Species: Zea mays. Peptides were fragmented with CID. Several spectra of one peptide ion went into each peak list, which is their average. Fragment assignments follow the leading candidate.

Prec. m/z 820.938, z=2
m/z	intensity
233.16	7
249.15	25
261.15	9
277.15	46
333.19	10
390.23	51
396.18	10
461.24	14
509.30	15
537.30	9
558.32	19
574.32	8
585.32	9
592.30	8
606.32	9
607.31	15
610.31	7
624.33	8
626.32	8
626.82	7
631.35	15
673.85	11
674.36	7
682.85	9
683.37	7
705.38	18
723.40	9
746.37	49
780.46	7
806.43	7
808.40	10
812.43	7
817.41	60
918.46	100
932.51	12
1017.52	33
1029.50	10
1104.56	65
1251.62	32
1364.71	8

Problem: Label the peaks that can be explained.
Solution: {"y2": 333.19, "y3": 461.24, "y4": 574.32, "y5": 631.35, "y6": 746.37, "y7": 817.41, "y8": 918.46, "y9": 1017.52, "y10": 1104.56, "y11": 1251.62, "y11++": 626.32, "y12": 1364.71, "y12++": 682.85, "b2": 277.15, "b3": 390.23, "b4": 537.30, "b5": 624.33, "b6": 723.40, "y12-H2O++": 673.85, "b5-H2O": 606.32, "b6-H2O": 705.38, "b7-H2O": 806.43, "a2": 249.15, "a4": 509.30, "parent-NH3++": 812.43, "internal LF-CO": 233.16, "internal LF": 261.15, "y11++ 13C": 626.82, "y12-H2O++ 13C": 674.36}

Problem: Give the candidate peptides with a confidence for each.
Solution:
* LYLFSVTAN[+0.9840]GLQWK, probability 99%